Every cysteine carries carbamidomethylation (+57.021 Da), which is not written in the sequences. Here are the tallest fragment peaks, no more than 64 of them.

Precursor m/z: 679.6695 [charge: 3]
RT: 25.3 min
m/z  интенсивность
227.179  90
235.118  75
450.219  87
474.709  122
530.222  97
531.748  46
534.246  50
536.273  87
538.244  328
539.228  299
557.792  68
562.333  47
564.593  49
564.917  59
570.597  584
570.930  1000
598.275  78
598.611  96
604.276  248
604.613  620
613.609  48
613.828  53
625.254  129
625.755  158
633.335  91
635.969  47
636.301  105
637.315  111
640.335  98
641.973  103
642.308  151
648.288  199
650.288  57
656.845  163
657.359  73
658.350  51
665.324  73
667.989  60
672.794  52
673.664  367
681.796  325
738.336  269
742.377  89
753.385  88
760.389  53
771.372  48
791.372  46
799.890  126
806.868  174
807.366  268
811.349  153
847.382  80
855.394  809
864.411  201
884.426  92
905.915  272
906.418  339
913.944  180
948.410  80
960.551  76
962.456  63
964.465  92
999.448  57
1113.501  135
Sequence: ILTPHILGDEHYNCAQR
Estimated confidence: confident, 99%
Modified residues: only the fixed ones | Calculated monoisotopic mass: 2035.9898 Da | Precursor error: -1.5 ppm | Observed mass: 2035.987 Da | Order not fixed by the main ion series: G8-D9, C14-R17
Annotated peaks:
534.246	y4
648.288	y5
811.349	y6
948.410	y7
474.709	y7 2+
539.228	y8 2+
625.254	y10 2+
681.796	y11 2+
738.336	y12 2+
806.868	y13 2+
855.394	y14 2+
570.597	y14 3+
905.915	y15 2+
962.456	y16 2+
641.973	y16 3+
227.179	b2
562.333	b5
960.551	b9
613.828	b11 2+
530.222	y8-H2O 2+
672.794	y11-H2O 2+
673.664	precursor-H2O 3+
633.335	internal PHILGD
570.930	y14 3+ iso1
625.755	y10 2+ iso1
642.308	y16 3+ iso1
807.366	y13 2+ iso1
906.418	y15 2+ iso1

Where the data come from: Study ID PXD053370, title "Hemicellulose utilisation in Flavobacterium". Material from Flavobacterium sp. F52 was analysed. Experimental condition: strain: DSM2064 (UW101); material: whole cells; medium: minimal A medium with xyloglucan. Proteolytic enzyme: trypsin. Spectra were acquired on Orbitrap Fusion.